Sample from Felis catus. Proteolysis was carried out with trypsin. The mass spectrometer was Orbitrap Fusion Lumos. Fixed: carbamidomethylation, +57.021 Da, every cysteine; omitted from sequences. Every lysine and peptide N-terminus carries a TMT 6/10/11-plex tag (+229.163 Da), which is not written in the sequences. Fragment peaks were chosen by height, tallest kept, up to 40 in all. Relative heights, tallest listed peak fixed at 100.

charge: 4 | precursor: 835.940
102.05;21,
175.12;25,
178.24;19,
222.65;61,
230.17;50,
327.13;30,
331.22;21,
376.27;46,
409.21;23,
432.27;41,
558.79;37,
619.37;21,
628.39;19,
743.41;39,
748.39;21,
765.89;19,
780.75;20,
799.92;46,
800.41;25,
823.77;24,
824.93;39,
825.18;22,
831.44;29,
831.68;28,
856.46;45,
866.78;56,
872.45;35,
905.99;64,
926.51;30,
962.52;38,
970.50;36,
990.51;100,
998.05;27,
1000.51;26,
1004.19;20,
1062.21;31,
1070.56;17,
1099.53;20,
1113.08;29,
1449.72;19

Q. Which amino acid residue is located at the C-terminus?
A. Arginine (R).

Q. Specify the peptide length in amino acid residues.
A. 27 amino acid residues.

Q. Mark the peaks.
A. 175.12 y1, 222.65 y3^2, 409.21 y6^2, 558.79 y9^2, 765.89 y13^2, 1000.51 y17^2, 780.75 y20^3, 823.77 y21^3, 866.78 y22^3, 970.50 y25^3, 1004.19 y26^3, 331.22 b1, 432.27 b2, 628.39 b4, 743.41 b5, 872.45 b6, 799.92 b12^2, 856.46 b13^2, 905.99 b14^2, 962.52 b15^2, 998.05 b16^2, 1113.08 b18^2, 1099.53 y9-NH3, 831.44 p-H2O^4, 831.68 p-NH3^4, 102.05 imm(E), 230.17 cleaved tag

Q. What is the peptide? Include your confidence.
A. TTPVDEEALREQLVLATEGLEEEDRLR
Probability correct: 99%
Alternatives: nothing close

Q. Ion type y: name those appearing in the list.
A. y1, y3, y6, y9, y13, y17, y20, y21, y22, y25 and y26.

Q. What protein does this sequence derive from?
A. Angiotensinogen (AGT, A0ABI7XUA2), residues 67 to 93.